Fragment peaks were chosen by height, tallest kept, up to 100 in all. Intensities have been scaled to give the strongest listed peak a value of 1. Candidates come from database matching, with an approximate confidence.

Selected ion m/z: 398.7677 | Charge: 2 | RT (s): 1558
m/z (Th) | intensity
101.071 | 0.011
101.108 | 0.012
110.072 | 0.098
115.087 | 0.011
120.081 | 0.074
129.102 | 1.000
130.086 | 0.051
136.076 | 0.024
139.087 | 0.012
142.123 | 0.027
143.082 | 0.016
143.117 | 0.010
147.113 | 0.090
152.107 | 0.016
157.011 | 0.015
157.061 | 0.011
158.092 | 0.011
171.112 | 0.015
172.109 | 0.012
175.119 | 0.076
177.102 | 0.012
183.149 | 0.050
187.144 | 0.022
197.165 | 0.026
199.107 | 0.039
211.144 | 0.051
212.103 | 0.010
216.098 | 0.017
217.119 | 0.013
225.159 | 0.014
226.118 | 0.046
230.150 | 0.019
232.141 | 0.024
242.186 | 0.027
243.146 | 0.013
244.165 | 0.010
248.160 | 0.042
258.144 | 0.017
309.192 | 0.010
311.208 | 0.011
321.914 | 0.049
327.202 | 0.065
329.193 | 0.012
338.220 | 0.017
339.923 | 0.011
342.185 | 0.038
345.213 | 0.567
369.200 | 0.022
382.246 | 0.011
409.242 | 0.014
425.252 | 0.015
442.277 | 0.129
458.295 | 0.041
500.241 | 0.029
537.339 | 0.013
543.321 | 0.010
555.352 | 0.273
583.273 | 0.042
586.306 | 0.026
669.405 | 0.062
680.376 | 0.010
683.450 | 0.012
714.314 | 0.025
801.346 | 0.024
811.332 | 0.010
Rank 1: IKPLPTK
Probability: 95%
Other candidates: -
Modified residues: none
Formula: C38H69N9O9
Precursor mass error: -1.2 ppm
Bond coverage: 6 of 6
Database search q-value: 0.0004
Measured neutral mass: 795.521 Da
Order not shown by the fragments: none
Identified fragments: 101.108: imm K, 129.102: y1-H2O, 130.086: y1-NH3, 147.113: y1, 225.159: b2-NH3, 230.150: y2-H2O, 242.186: b2, 248.160: y2, 327.202: y3-H2O, 345.213: y3, 409.242: internal PLPT, 458.295: y4, 537.339: y5-H2O, 555.352: y5, 683.450: y6

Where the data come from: Sample from Homo sapiens. Experimental condition: strain: VCaP; material: prostate cancer cell line. The peptides come from proteins digested with trypsin. Note that the data were acquired on Q Exactive Plus with HCD fragmentation.